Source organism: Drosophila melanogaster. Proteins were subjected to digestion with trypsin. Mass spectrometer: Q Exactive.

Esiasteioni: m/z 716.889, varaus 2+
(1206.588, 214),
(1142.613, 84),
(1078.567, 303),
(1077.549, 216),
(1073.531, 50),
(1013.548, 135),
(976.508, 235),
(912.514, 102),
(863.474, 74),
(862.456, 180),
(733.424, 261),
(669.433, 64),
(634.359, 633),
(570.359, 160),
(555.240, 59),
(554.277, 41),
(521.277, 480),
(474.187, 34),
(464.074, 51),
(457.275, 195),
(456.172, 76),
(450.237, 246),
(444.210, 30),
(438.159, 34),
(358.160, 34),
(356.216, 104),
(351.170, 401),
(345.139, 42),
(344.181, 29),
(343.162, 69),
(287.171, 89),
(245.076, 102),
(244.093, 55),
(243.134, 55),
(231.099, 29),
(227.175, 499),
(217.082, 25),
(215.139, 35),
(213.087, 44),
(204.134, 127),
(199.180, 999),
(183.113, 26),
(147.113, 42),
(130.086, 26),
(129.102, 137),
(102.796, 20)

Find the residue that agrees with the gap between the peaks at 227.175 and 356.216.
Delta = 129.041; match: glutamate (E) (residue mass 129.043).

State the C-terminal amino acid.
Residue: lysine (K).

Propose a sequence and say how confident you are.
1. LLETNEVIAVM(ox)GK (0.99)

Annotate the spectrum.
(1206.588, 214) y11,
(1142.613, 84) ?,
(1078.567, 303) ?,
(1077.549, 216) y10,
(1073.531, 50) ?,
(1013.548, 135) ?,
(976.508, 235) y9,
(912.514, 102) b8,
(863.474, 74) ?,
(862.456, 180) y8,
(733.424, 261) y7,
(669.433, 64) y7-CH4SO,
(634.359, 633) y6,
(570.359, 160) y6-CH4SO,
(555.240, 59) ?,
(554.277, 41) b5-NH3,
(521.277, 480) y5,
(474.187, 34) ?,
(464.074, 51) ?,
(457.275, 195) b4,
(456.172, 76) ?,
(450.237, 246) y4,
(444.210, 30) TNEV internal,
(438.159, 34) ?,
(358.160, 34) ?,
(356.216, 104) b3,
(351.170, 401) y3,
(345.139, 42) ETN internal,
(344.181, 29) LET internal,
(343.162, 69) NEV internal,
(287.171, 89) y3-CH4SO,
(245.076, 102) ?,
(244.093, 55) NE internal,
(243.134, 55) LE internal,
(231.099, 29) ET internal,
(227.175, 499) b2,
(217.082, 25) ?,
(215.139, 35) LE-CO internal,
(213.087, 44) ET-H2O internal,
(204.134, 127) y2,
(199.180, 999) a2,
(183.113, 26) ?,
(147.113, 42) y1,
(130.086, 26) y1-NH3,
(129.102, 137) y1-H2O,
(102.796, 20) ?

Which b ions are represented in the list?
b2, b3, b4 and b8.

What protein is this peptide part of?
Dynein heavy chain at 16F (Dhc16F, Q9VWZ3), residues 2634 to 2646.